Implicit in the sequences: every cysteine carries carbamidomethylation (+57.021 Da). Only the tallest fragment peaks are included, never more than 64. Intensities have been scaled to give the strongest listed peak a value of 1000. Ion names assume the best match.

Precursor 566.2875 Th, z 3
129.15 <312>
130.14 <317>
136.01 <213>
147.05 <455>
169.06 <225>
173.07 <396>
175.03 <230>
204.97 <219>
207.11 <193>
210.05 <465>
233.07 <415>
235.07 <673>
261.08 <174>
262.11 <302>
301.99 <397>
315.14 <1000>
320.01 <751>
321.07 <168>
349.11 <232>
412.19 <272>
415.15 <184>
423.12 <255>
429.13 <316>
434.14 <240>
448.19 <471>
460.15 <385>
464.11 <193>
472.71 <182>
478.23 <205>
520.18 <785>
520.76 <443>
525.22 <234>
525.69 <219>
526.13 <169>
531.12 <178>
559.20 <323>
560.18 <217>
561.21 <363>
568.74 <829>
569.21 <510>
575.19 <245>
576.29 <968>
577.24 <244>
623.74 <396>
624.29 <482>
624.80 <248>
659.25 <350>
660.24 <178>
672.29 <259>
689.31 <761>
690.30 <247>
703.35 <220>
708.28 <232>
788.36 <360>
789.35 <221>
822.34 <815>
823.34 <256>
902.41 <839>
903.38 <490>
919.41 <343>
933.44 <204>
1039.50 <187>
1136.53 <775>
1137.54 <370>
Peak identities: {"147.05": "y1 +K", "315.14": "y3 +PA", "429.13": "y4 +N", "576.29": "y5 +F", "689.31": "y6 +I", "788.36": "y7 +V", "902.41": "y8 +N", "1039.50": "y9 +H", "520.18": "y9^2", "1136.53": "y10 +P", "568.74": "y10^2", "460.15": "y12^3 +LQ", "173.07": "b2 +N(+0.98)G", "320.01": "b3 +M(+15.99)", "412.19": "y4-17", "672.29": "y6-17", "301.99": "b3-18", "415.15": "b4-18", "561.21": "b5 or b10^2", "577.24": "y5 M+1", "690.30": "y6 M+1", "789.35": "y7 M+1", "903.38": "y8 M+1", "1137.54": "y10 M+1"}
Matches:
  N(+0.98)GM(+15.99)LQPHNVIFNPAK	95%
Mods: deamidation on N1 and oxidation on M3; Chemical formula: C75H117N21O22S; Mass error: +0.2 ppm; Intensity explained: 50%; Cleavages seen: 11 of 14; Source protein: Plastocyanin (Tery_2563, Q111R2); Protein's organism: Trichodesmium erythraeum; Neutral mass: 1695.841 Da

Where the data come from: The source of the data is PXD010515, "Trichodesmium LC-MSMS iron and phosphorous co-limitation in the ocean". The sample originates from Trichodesmium erythraeum IMS101. Conditions of this sample: strain: IMS101. The proteins had been digested by trypsin. Run on Orbitrap Fusion. MS2 resolution: low (0.5 m/z tolerance).